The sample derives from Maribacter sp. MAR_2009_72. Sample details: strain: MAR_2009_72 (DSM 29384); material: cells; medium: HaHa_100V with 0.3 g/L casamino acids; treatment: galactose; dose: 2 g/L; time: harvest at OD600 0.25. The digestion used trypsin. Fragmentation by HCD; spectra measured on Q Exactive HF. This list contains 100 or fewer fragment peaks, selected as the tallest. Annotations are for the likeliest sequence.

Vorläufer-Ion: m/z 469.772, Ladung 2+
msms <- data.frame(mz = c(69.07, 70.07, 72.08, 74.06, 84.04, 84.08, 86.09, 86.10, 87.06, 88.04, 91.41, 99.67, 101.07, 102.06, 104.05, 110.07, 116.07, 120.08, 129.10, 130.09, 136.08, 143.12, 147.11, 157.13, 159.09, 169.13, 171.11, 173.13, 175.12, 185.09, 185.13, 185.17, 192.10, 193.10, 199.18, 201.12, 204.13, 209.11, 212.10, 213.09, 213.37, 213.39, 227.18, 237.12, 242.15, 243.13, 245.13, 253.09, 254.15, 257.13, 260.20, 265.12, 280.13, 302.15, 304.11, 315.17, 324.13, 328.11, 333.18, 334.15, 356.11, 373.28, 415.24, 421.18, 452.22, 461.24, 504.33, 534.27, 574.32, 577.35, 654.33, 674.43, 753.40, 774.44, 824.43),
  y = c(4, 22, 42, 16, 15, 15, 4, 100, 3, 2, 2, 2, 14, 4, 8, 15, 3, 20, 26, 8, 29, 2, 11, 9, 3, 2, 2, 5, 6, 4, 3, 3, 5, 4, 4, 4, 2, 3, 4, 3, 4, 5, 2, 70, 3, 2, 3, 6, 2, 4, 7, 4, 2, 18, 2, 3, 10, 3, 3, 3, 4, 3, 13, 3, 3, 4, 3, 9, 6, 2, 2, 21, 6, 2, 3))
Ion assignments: 74.06 [a1], 84.08 [K-NH3 immonium], 86.10 [L/I immonium], 104.05 [M immonium], 129.10 [y1-H2O], 130.09 [y1-NH3], 136.08 [Y immonium], 143.12 [int. GL-CO], 147.11 [y1], 171.11 [int. GL], 199.18 [int. LI-CO], 227.18 [int. LI], 237.12 [a2], 245.13 [int. LM], 260.20 [y2], 265.12 [b2], 302.15 [int. GLM], 373.28 [y3], 415.24 [int. GLML], 504.33 [y4], 674.43 [y6]
Rank 1: TYGLMLIK
How sure: 95%
Chemical formula: C44H75N9O11S; Explained intensity: 55%; Bonds covered: 5 of 7; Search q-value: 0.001; Neutral mass: 937.529 Da
Likely also present: DHAPIVSLLQEGK/3 at m/z 469.59, with 204.13 [y2], 253.09 [b2], 324.13 [b3], 333.18 [y3], 421.18 [b4], 534.27 [b5], 574.32 [y5], 774.44 [y7]